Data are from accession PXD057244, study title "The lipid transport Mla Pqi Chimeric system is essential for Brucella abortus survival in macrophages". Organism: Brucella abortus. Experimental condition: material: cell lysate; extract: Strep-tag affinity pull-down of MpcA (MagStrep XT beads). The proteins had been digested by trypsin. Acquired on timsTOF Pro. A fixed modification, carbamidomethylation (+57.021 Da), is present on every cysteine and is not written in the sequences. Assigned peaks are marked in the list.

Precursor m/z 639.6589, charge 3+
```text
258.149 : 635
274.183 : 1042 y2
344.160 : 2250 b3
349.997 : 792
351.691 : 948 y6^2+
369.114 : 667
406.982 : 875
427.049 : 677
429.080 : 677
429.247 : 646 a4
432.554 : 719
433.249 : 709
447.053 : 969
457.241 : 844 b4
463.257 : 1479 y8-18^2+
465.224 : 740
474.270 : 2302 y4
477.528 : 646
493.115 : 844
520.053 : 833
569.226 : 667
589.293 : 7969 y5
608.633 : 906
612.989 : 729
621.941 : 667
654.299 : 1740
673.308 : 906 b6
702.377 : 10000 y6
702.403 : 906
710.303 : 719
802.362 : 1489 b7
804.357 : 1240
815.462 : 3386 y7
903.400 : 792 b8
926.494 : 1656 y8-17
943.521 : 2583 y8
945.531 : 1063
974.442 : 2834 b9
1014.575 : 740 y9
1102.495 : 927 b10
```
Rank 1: TQNISEETAQIIDAEVR [99%]
Formula: C79H133N23O32
Theoretical neutral mass: 1915.9487 Da
Cleavages seen: 11 of 16
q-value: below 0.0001
Protein: ATP-dependent zinc metalloprotease FtsH (ftsH, Q57BI9)
Protein positions: 538-554
Organism: Brucella abortus